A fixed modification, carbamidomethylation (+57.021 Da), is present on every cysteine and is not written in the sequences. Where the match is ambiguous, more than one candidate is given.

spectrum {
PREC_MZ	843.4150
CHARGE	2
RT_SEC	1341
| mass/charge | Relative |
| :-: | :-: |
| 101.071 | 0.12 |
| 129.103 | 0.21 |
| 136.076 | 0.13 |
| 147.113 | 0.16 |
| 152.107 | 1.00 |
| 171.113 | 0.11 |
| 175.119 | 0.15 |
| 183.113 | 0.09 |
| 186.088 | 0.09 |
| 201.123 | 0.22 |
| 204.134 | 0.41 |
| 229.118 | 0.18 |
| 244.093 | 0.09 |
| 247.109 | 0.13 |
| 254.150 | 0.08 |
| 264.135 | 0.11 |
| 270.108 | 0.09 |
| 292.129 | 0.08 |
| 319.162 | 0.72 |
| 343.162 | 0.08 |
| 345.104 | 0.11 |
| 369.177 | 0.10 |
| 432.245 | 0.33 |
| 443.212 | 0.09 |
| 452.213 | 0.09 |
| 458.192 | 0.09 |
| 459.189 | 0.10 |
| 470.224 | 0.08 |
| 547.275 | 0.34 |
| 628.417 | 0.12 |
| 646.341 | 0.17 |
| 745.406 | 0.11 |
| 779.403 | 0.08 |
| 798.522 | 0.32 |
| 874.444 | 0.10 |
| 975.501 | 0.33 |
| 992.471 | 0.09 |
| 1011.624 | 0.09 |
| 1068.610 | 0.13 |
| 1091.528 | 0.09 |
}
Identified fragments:
y1	147.113
y2	204.134
y3	319.162
y4	432.245
y5	547.275
y6	646.341
y7	745.406
y8	874.444
y9	975.501
b2	171.113
b4	343.162
b5	458.192
y1-H2O	129.103
int(EV-CO)	201.123
int(EV)	229.118
int(GK(cr))	254.150
int(GGDD)	345.104
int(DGK(cr))	369.177
int(EVVD)	443.212
int(DGK(cr)T)	470.224
Leading candidate: LGGDDGK(cr)TEVVDIDGK (confidence 0.99)
Formula: C71H116N18O29
Theoretical neutral mass: 1684.8156 Da
Matched intensity: 56%
Backbone bonds with an ion: 12 of 15
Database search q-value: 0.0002
From protein: Flagellin (fliC, P04949)
Residues: 361-376
Species: Escherichia coli
Precursor neutral mass: 1684.815 Da

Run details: The sample material stems from Escherichia coli. Experimental condition: material: whole-cell protein; genotype: wild type; extract: crotonyl-lysine peptide enrichment. enzyme=trypsin. Mass spectrometer: Q Exactive. Fragmentation method: HCD.